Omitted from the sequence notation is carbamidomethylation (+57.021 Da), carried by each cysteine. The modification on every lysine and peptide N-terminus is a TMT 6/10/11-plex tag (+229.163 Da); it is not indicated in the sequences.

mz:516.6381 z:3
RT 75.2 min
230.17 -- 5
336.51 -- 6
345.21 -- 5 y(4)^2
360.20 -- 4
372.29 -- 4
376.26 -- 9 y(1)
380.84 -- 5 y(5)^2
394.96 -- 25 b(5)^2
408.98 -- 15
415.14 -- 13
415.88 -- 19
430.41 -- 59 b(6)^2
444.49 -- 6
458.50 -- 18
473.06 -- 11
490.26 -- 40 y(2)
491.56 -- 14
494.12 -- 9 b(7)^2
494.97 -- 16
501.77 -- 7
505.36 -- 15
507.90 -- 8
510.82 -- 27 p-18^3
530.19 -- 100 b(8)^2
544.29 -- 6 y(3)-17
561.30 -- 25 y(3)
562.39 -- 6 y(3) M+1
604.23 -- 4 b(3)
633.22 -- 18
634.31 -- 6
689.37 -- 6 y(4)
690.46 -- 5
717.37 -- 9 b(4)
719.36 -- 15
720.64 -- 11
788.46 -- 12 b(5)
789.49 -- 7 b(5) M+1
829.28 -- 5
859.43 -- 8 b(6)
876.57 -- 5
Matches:
- CTLLAAQANK (confidence 99%)
Modifications: only the fixed ones; Matched intensity: 61%; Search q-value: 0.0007; Protein match: Rabankyrin-5 (Ankfy1, Q810B6); Protein positions: 34-43; Species: Mus musculus; Neutral mass: 1546.892 Da

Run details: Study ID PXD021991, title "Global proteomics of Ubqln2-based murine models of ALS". Species listed for the study: Homo sapiens and Mus musculus. Sample conditions: material: hippocampus; tmt channels: Ubqln2 knockout and wild type littermates mixed; method: TMT10-plex SPS-MS3, Orbitrap Fusion; fraction: 3. enzyme=trypsin. Note that fragmentation was by CID. Fragment tolerance: 0.5 m/z.